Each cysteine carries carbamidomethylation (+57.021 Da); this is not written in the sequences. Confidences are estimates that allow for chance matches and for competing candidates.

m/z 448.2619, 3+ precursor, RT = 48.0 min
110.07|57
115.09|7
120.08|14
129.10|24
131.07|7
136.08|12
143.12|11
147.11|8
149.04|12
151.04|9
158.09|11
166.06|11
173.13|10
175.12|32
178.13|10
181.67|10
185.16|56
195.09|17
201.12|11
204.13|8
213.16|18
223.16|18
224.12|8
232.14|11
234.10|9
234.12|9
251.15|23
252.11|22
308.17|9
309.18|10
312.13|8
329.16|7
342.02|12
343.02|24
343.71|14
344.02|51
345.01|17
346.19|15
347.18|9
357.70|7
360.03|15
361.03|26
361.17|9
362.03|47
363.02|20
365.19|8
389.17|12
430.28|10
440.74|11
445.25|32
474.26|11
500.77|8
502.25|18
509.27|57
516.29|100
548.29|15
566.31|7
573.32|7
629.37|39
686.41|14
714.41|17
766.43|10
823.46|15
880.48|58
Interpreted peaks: y1 +R 175.12; y2 +G 232.14; y3 +N 346.19; y4 +V 445.25; y5 +A 516.29; y6 +I 629.37; y8 +GH 823.46; y9 +G 880.48; y9++ 440.74; y10++ +H 509.27; b2 +LV 213.16; b7 714.41; b7++ 357.70; y1-NH3 158.09; y3-NH3 329.16; a2 185.16; a7 686.41; internal HG 195.09; internal LH-CO 223.16; internal LH 251.15; internal HGG 252.11; internal LHG 308.17; internal HGGH 389.17; H immonium 110.07
Best match: LVLHGGHIAVNGR
Est. probability: 99%
Other possibilities: -
Mods: none
Molecular formula: C59H99N21O15
Monoisotopic mass: 1341.7630 Da
Bonds covered: 10 of 12
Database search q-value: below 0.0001
From protein: Argininosuccinate synthase (argG, P9WPW7)
Taxon: Mycobacterium tuberculosis

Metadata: The sample material stems from Mycobacterium tuberculosis H37Rv. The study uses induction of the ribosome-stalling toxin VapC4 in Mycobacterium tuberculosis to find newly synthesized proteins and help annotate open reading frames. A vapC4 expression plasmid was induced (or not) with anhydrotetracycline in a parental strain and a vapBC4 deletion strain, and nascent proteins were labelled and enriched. The proteins underwent trypsin digestion. Acquired on Orbitrap Eclipse.